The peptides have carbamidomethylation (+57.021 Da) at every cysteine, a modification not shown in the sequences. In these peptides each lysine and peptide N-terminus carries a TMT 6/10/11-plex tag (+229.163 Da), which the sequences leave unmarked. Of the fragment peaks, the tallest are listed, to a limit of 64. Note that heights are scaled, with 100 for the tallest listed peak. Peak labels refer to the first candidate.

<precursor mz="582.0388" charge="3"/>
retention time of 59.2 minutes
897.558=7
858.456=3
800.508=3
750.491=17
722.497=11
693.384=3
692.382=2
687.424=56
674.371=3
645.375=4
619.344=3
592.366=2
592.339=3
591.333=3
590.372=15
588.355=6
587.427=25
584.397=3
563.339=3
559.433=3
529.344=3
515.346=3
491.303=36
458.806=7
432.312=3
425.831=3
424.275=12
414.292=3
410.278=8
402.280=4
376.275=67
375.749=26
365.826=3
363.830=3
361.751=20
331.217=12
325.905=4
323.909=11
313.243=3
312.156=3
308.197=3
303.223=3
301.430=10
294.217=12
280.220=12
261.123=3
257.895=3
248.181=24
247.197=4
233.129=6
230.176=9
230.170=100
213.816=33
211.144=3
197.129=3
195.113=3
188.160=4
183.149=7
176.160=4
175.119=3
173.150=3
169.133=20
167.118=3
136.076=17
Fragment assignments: 376.275 = y1 +K, 491.303 = y2 +D, 590.372 = y3 +V, 687.424 = y4 +P, 800.508 = y5 +L, 897.558 = y6 +P, 587.427 = b1 +K, 294.217 = b1 2+, 750.491 = b2 +Y, 375.749 = b2 2+, 424.275 = b3 2+ +P, 529.344 = b5 2+ +PL, 559.433 = a1, 722.497 = a2, 167.118 = int PP-CO, 169.133 = int PV-CO, 183.149 = int PL-CO, 195.113 = int PP, 197.129 = int PV, 211.144 = int PL, 233.129 = int YP-CO, 261.123 = int YP, 308.197 = int PPL, 312.156 = int PVD, 619.344 = int PPLPVD, 136.076 = imm(Y), 230.170 = intact tag
Hits:
1. KYPPLPVDK (prob. 0.99)
Mods: only the fixed ones | Calculated mass: 1743.0903 Da | Precursor mass error: +2.4 ppm | Intensity explained: 67% | Backbone bonds with an ion: 8 of 8 | From protein: Receptor-type tyrosine-protein phosphatase alpha (Ptpra, P18052) | Protein positions: 208-216 | Organism: Mus musculus | Observed mass: 1743.095 Da

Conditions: Species sampled: Mus musculus. Recorded for this sample: run type: fraction series; material: hippocampus; time: 12 months of age; extract: RIPA-insoluble fraction (8 M urea, 2% SDS); tmt mix: wild type and N40K transgenic; fraction: 28. Protein cleavage by trypsin. The instrument was Q Exactive HF, and the fragmentation method was HCD.